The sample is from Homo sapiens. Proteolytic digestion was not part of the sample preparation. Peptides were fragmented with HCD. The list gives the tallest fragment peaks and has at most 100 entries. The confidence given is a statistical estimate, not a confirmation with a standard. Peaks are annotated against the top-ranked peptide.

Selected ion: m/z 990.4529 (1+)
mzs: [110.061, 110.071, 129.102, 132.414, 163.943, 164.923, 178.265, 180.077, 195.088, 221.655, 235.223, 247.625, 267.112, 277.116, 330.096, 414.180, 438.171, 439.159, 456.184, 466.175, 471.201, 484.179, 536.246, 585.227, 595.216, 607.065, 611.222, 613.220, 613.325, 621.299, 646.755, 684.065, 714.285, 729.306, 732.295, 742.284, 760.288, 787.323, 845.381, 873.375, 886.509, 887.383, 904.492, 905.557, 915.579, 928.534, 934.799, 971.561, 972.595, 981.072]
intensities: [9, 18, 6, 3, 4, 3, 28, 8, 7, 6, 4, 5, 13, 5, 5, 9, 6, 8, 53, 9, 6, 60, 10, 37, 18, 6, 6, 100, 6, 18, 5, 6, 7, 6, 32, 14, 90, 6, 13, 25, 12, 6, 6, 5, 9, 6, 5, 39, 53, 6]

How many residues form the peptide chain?
Number of residues: 9.

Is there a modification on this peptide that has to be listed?
No, none.

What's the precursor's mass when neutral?
989.446 Da = 1 × (m/z − 1.00728).

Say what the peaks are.
484.179 [b(5)], 613.220 [b(6)], 760.288 [b(7)], 873.375 [b(8)], 466.175 [b(5)-H2O], 595.216 [b(6)-H2O], 742.284 [b(7)-H2O], 456.184 [a(5)], 585.227 [a(6)], 732.295 [a(7)], 845.381 [a(8)], 195.088 [GH internal], 277.116 [EF internal], 414.180 [HEF internal], 439.159 [DGHE internal], 471.201 [GHEF internal], 110.071 [immonium H]

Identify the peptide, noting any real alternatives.
SSDGHEFIV
P(correct): 0.95
Also possible: -

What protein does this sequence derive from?
Elongin-C (ELOC, Q15369), residues 23 to 31.

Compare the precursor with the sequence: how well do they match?
The calculated m/z comes out at 990.4527, for an error of +0.2 ppm.